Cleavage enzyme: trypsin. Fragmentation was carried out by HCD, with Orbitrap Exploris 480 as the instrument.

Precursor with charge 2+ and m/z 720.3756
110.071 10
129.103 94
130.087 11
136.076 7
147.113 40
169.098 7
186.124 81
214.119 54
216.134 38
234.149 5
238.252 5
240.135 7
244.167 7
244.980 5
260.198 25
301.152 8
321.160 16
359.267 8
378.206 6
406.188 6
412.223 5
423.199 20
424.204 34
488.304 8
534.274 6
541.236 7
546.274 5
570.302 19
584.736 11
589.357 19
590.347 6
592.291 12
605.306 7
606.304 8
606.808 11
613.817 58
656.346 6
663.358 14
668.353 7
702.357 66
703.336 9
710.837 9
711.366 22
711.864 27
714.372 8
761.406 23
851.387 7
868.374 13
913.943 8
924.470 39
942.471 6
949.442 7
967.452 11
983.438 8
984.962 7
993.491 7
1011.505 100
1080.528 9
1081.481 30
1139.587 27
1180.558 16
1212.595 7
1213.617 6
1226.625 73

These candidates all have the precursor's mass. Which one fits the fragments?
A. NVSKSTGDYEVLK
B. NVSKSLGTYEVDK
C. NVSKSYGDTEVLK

Which one? C, NVSKSYGDTEVLK. b and y ions matched in the spectrum: 16 for A, 11 for B and 19 for C.

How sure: 99%
Interpreted peaks: y1-H2O at 129.103 | y1-NH3 at 130.087 | Imm-Y at 136.076 | y1 at 147.113 | a2 at 186.124 | b2 at 214.119 | int(SK) at 216.134 | y2 at 260.198 | b3 at 301.152 | y3 at 359.267 | b4-NH3 at 412.223 | y4 at 488.304 | b10^2 at 541.236 | y10^2 at 570.302 | y5 at 589.357 | y11-NH3^2 at 605.306 | y11^2 at 613.817 | y12^2 at 663.358 | precursor-H2O^2 at 711.366 | precursor-NH3^2 at 711.864 | y7 at 761.406 | b8 at 851.387 | y8 at 924.470 | y9-H2O at 993.491 | y9 at 1011.505 | b10 at 1081.481 | y10 at 1139.587 | b11 at 1180.558 | y11 at 1226.625